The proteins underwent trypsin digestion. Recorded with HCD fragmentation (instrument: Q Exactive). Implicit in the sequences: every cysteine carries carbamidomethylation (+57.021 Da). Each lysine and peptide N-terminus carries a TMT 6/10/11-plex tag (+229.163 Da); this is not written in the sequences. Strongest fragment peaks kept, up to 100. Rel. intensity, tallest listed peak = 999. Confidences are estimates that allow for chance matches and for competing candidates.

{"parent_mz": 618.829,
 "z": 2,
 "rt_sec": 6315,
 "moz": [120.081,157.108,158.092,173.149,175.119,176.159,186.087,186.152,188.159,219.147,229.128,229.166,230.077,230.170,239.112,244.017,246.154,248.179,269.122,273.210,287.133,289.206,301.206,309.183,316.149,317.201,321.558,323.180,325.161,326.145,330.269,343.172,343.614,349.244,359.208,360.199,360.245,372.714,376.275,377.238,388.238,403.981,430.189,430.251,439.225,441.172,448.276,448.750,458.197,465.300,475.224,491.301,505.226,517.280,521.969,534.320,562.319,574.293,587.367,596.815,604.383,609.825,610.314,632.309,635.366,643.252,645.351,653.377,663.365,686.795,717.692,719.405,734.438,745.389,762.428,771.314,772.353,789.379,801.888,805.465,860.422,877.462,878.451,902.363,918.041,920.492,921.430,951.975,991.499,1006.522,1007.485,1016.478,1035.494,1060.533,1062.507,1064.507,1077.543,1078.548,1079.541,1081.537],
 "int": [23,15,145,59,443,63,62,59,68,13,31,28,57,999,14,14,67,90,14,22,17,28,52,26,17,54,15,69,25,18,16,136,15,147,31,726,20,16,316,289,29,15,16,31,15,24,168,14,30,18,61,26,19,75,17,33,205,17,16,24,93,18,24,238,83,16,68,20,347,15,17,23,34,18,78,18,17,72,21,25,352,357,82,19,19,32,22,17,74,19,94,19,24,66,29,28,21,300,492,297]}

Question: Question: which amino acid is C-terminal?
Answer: Residue: arginine (R).

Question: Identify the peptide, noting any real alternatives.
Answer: FANTVDNAR
Probability: 0.99

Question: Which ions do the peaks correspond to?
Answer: [(120.081, "imm F"), (157.108, "y1-H2O"), (158.092, "y1-NH3"), (175.119, "y1"), (186.087, "int(AN)"), (229.128, "y2-NH3"), (230.077, "int(DN)"), (230.170, "cleaved tag"), (246.154, "y2"), (269.122, "int(ANT-H2O)"), (287.133, "int(ANT)"), (316.149, "int(TVD)"), (343.172, "y3-NH3"), (349.244, "a1"), (360.199, "y3"), (377.238, "b1"), (448.276, "b2"), (458.197, "y4-NH3"), (475.224, "y4"), (534.320, "a3"), (562.319, "b3"), (574.293, "y5"), (609.825, "prec-H2O²⁺"), (610.314, "prec-NH3²⁺"), (635.366, "a4"), (645.351, "b4-H2O"), (663.365, "b4"), (734.438, "a5"), (762.428, "b5"), (772.353, "y7-NH3"), (789.379, "y7"), (860.422, "y8"), (877.462, "b6"), (991.499, "b7")]

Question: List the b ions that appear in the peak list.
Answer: b1, b2, b3, b4, b5, b6 and b7.

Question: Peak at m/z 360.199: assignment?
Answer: The annotation at m/z 360.199 is y3, which stands for the last 3 residues (NAR), charge 1+.